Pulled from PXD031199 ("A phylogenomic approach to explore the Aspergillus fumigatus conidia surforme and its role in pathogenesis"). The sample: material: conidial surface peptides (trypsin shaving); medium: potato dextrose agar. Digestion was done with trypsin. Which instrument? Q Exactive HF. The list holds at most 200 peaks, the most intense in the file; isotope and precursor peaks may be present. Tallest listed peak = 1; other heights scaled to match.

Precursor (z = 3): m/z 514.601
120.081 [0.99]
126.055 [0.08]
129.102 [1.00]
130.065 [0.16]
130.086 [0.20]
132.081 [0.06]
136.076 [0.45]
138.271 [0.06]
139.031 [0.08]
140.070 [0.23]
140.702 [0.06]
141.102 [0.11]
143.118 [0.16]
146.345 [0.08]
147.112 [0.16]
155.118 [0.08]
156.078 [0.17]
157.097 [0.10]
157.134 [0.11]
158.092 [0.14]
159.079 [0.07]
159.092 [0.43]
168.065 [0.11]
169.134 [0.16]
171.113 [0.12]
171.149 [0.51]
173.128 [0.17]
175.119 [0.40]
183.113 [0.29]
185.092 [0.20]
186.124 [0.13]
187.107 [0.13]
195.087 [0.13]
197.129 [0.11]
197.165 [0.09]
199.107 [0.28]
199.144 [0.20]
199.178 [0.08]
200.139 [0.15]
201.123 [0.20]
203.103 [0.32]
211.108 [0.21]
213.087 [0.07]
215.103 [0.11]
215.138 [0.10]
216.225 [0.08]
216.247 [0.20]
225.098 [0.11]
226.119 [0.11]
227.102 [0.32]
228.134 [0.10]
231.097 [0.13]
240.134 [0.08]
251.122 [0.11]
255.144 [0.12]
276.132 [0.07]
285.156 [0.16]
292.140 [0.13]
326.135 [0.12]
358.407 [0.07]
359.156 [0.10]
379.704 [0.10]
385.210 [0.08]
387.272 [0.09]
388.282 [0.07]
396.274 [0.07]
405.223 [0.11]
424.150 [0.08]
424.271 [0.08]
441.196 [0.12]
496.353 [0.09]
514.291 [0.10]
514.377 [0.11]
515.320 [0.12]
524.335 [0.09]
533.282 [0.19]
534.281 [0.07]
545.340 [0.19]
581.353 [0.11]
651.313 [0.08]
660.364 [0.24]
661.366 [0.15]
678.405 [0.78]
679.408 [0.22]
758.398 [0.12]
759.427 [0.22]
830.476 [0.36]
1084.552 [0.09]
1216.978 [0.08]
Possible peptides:
- TEQVMFQPGHIVR	0.99
Matched intensity: 25%
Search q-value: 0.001
Peak annotations:
mz,ion
120.08,imm(F)
158.09,y1-NH3
175.12,y1
203.10,a2
213.09,b2-H2O
231.10,b2
292.14,internal-PGH
359.16,b3
387.27,y3
405.22,internal-PGHI
441.20,b4-NH3
524.34,y4
581.35,y5
678.41,y6
679.41,y6 isotope